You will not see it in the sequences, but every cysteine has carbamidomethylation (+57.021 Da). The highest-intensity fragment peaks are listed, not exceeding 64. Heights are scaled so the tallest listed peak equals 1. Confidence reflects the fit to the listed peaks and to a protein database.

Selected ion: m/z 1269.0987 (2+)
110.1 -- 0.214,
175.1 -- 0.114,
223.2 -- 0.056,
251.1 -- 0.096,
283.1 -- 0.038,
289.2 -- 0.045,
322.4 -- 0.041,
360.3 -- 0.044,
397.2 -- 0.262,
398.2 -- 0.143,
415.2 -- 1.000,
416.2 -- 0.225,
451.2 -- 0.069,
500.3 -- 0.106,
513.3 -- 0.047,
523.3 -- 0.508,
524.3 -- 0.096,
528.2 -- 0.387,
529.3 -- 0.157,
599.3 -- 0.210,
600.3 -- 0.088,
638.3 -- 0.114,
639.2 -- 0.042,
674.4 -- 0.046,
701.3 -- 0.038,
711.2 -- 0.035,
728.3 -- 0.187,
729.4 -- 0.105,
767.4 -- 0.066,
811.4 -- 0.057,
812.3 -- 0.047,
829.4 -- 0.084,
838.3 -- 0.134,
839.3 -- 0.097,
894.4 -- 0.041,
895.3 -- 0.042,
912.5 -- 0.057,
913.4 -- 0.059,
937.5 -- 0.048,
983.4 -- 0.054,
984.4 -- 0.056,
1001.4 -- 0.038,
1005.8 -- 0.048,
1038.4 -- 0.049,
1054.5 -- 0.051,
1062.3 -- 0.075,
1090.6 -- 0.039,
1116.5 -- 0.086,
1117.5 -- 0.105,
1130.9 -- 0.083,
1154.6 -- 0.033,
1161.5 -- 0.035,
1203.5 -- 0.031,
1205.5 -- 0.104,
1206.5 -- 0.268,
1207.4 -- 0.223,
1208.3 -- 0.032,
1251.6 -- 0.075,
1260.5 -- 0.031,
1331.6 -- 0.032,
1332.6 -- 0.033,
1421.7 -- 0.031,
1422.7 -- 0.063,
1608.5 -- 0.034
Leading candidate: NYHIAETTADSKPATVAEDYANR - 99%
Mods: none; Molecular formula: C108H165N31O40; Precursor error: -0.1 ppm; Cleavages seen: 19 of 22; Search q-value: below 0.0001; Precursor neutral mass: 2536.183 Da; Order taken from the database: N1-Y2, T8-A9, P13-A14
Labelled peaks:
mz,ion
175.1,y1
289.2,y2
360.3,y3
523.3,y4
638.3,y5
767.4,y6
838.3,y7
937.5,y8
1038.4,y9
1206.5,y11
1421.7,y13
1130.9,y21^2
415.2,b3
528.2,b4
599.3,b5
728.3,b6
829.4,b7
1001.4,b9
1116.5,b10
1203.5,b11
1331.6,b12
397.2,b3-H2O
811.4,b7-H2O
912.5,b8-H2O
913.4,b8-NH3
983.4,b9-H2O
984.4,b9-NH3
500.3,a4
110.1,Imm-H
416.2,b3 13C
524.3,y4 13C
529.3,b4 13C
600.3,b5 13C
639.2,y5 13C
729.4,b6 13C
1207.4,y11 13C
1332.6,b12 13C

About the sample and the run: Sampled organism(s): Salmonella phage SPN3US. Experimental condition: material: cells; medium: M9CA medium with glucose. For digestion, trypsin was used. MS used: Orbitrap Fusion Lumos. Low-resolution MS/MS; allow 0.5 m/z on fragment masses.